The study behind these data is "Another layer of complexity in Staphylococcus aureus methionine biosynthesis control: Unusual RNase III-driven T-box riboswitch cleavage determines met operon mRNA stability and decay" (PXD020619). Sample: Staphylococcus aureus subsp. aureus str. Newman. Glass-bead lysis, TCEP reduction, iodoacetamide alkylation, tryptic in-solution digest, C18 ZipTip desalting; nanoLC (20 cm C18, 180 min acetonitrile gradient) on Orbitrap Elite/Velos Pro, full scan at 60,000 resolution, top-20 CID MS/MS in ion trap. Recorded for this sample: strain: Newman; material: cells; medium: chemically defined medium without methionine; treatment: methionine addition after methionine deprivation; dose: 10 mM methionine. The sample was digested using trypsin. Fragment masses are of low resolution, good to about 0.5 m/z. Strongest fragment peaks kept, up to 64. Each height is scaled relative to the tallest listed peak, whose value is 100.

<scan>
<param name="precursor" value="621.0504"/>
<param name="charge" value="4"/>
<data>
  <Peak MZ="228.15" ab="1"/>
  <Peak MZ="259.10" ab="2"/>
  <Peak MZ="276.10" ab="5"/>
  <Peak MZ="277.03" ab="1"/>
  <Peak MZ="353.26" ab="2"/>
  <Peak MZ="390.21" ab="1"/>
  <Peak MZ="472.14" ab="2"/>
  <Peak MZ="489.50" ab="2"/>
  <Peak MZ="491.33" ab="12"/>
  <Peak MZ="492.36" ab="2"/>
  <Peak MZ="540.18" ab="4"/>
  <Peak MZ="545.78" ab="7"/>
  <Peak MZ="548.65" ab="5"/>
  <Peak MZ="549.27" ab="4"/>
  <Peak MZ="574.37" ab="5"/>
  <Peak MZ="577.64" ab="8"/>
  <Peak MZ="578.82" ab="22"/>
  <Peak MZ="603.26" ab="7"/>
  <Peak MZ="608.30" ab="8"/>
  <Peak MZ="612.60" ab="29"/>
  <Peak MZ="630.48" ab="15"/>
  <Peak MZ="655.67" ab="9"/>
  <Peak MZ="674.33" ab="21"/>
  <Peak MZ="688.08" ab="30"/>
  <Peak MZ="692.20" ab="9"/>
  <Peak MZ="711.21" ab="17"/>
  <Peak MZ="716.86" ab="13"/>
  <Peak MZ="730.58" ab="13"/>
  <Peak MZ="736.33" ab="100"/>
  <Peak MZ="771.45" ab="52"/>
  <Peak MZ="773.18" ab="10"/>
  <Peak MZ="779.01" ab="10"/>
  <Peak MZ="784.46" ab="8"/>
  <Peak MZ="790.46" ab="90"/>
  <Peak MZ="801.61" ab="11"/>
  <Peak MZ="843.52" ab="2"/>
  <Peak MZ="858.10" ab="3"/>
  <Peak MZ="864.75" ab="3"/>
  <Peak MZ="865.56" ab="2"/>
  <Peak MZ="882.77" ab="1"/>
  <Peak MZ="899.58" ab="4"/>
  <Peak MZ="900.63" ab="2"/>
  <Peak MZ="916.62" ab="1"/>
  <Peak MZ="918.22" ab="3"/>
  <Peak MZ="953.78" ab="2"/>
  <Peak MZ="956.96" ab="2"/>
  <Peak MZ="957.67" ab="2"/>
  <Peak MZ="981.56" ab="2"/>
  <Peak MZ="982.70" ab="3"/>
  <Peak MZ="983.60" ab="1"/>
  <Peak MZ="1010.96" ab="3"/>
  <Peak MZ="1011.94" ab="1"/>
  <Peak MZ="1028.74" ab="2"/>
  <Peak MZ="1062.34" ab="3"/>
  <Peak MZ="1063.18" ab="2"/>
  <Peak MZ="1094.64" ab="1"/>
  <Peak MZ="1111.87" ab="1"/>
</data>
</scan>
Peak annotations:
| m/z | ion |
|---|---|
| 276.10 | b2 |
| 353.26 | y6^2 |
| 491.33 | y8^2 |
| 577.64 | y14^3 |
| 630.48 | y10^2 |
| 655.67 | y16^3 |
| 688.08 | y11^2 |
| 692.20 | y17-18^3 |
| 736.33 | y18^3 |
| 779.01 | y19^3 |
| 801.61 | y13^2 |
| 981.56 | y8 |
| 982.70 | y16^2 |
Ranking:
* FQNQSFKNLDYDFESVRTSR 0.99
PTMs: none
Chemical formula: C109H161N31O36
Precursor mass error: +0.2 ppm
Cleavages seen: 9 of 19
Protein: 5-methyltetrahydropteroyltriglutamate--homocysteine methyltransferase (metE, A6QE38)
Residues: 376-395
Protein's organism: Staphylococcus aureus
Precursor neutral mass: 2480.172 Da